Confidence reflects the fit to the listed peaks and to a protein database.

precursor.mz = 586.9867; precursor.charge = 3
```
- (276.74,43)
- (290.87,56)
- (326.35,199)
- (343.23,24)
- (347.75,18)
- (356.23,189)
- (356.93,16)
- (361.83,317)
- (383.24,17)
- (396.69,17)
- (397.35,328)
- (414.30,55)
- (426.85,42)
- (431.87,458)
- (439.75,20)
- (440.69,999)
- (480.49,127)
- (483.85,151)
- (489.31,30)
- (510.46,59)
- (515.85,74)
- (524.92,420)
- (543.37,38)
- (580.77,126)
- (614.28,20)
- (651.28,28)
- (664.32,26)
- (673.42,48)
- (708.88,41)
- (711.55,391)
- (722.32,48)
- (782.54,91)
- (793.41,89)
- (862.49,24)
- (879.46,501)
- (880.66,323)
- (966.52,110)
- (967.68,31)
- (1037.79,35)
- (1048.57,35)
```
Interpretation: [TMT6plex]-GHGVAAASPAPAEAPAR - 99%
Calculated mass: 1757.9376 Da | Precursor error: +0.4 ppm | Explained intensity: 86% | Bonds covered: 11 of 16 | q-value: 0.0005 | Protein match: C2H2-type domain-containing protein (PAPYR_4384, A0ABQ8UMF1) | Residues: 188-204 | Measured neutral mass: 1757.938 Da | Order not shown by the fragments: G1-V4, P15-R17
Identified fragments:
| m/z | ion |
|---|---|
| 290.87 | b4++ |
| 326.35 | b5++ or y3-NH3 |
| 343.23 | y3 |
| 356.23 | y7++ |
| 361.83 | b6++ |
| 397.35 | b7++ |
| 414.30 | y4 |
| 440.69 | y9++ or b8++ |
| 480.49 | b9-H2O++ |
| 483.85 | y10++ |
| 489.31 | b9++ |
| 510.46 | y11-H2O++ |
| 515.85 | b10-H2O++ |
| 524.92 | b10++ |
| 543.37 | y5 |
| 614.28 | y6 |
| 651.28 | b5 |
| 673.42 | b13++ |
| 708.88 | b14++ |
| 711.55 | y7 |
| 722.32 | b6 |
| 782.54 | y8 |
| 793.41 | b7 |
| 879.46 | y9 |
| 880.66 | y9 isotope |
| 966.52 | y10 |
| 967.68 | y10 isotope |
| 1037.79 | y11 |
| 1048.57 | b10 |

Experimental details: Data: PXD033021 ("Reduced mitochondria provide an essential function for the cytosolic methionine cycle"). Organism: Paratrimastix pyriformis. Conditions of this sample: material: cells; tmt channels: differential centrifugation subcellular fractions (LOPIT). The proteins were cleaved with trypsin. These are CID spectra acquired on Orbitrap Fusion. Fragments were measured at unit resolution, so match them within 0.5 m/z.